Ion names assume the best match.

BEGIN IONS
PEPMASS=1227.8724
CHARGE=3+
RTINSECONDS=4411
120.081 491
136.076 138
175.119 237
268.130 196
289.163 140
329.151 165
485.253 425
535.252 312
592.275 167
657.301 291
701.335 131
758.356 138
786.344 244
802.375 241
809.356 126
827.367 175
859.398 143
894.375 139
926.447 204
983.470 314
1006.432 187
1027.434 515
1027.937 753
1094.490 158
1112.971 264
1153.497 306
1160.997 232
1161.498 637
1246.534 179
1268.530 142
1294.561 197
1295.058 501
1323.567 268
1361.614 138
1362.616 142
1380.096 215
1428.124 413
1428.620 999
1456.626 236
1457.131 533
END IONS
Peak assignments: 120.081 -> imm(F) | 136.076 -> imm(Y) | 175.119 -> y1+ | 268.130 -> internal-GPP[Oxidation] | 329.151 -> y5++ | 485.253 -> y3+ | 535.252 -> internal-PP[Oxidation]GPP[Oxidation]G | 657.301 -> y5+ | 786.344 -> y6+ | 809.356 -> b10-H2O+ | 827.367 -> b10+ | 1006.432 -> y8+ | 1027.434 -> y19++ | 1027.937 -> y19++ iso1 | 1094.490 -> b13+ | 1153.497 -> y9+ | 1160.997 -> y22++ | 1268.530 -> y10+ | 1294.561 -> y25++ | 1295.058 -> y25++ iso1 | 1361.614 -> b16+ | 1362.616 -> b16+ iso1 | 1428.124 -> y28++ | 1428.620 -> y28++ iso1 | 1456.626 -> y29++ | 1457.131 -> y29++ iso1
Candidate: GSQGSQGPAGPP[Oxidation]GPP[Oxidation]GPP[Oxidation]GP[Oxidation]PGPSGGGYDFGYEGDFYR (20%); GSQGSQGPAGPP[Oxidation]GPP[Oxidation]GP[Oxidation]PGPP[Oxidation]GPSGGGYDFGYEGDFYR (20%)
These differ only in where the modification sits.
Observed mass: 3680.595 Da

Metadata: Sample details: organism: Panthera tigris; material: bone; setting: modern museum specimen; extract: ammonium bicarbonate extraction, trypsin digestion. The digesting enzyme was trypsin. The instrument was Orbitrap Exploris 480, and the fragmentation method was HCD.